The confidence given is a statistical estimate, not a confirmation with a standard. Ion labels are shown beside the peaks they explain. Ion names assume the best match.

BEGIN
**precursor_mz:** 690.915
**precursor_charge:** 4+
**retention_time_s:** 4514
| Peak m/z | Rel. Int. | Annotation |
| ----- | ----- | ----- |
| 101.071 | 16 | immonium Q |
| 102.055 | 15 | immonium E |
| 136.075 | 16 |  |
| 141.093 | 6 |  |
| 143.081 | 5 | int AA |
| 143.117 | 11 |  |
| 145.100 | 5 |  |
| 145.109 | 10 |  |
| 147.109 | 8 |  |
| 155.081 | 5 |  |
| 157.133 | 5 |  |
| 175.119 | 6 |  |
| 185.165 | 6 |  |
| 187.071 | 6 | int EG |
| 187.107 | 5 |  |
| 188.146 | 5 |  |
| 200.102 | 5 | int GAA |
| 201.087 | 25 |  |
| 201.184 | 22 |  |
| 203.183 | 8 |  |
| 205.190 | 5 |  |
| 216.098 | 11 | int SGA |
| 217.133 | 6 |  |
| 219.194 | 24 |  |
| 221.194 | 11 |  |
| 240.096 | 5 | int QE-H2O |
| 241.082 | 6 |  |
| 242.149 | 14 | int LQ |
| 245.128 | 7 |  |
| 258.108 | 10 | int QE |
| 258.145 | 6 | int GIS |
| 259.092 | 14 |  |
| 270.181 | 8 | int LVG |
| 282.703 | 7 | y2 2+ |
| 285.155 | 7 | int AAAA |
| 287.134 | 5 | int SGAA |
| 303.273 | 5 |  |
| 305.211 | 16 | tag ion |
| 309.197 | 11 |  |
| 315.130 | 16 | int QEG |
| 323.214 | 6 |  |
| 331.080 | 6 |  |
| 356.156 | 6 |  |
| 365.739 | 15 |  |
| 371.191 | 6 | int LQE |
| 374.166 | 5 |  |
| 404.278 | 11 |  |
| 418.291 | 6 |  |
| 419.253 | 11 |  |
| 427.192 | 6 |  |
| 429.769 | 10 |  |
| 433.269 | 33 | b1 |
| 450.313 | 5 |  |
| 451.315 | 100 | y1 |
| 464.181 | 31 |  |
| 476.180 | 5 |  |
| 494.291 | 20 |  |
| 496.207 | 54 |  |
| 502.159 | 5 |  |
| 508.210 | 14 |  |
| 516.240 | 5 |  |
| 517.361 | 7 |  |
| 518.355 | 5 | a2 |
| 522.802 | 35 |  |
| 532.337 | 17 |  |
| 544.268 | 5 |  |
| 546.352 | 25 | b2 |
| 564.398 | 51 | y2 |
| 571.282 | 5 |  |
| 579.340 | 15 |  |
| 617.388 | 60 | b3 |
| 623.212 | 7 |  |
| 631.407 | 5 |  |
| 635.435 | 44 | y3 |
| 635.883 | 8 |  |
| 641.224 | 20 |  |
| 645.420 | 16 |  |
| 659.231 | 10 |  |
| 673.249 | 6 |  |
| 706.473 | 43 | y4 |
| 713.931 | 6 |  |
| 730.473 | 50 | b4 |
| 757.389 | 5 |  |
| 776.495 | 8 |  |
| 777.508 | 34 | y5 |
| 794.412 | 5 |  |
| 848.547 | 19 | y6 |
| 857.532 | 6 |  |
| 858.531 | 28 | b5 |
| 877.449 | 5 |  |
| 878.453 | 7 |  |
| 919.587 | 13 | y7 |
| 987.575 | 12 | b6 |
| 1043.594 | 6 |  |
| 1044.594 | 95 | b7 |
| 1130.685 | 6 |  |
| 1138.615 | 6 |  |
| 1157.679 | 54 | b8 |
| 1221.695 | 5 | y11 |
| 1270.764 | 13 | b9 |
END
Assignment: [iTRAQ8plex]-QLALQEGLLVGISSGAAAAAAIK[iTRAQ8plex], near certain
PTMs: an iTRAQ 8-plex tag on the N-terminus and an iTRAQ 8-plex tag on K23; Chemical formula: C109[13C]14H214N32[15N]2O36; Calculated monoisotopic mass: 2759.6370 Da; Share of listed intensity explained: 56%; Backbone bonds with an ion: 17 of 22; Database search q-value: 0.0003; Precursor neutral mass: 2759.631 Da

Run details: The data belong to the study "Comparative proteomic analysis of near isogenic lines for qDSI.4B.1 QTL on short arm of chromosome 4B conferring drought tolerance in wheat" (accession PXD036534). The sample originates from Triticum aestivum. The sample: strain: near-isogenic line pair qDSI.4B.1-8; material: flag leaf; time: 7 days after anthesis; fraction: 8. The digestion used trypsin. Mass spectrometer: Q Exactive HF.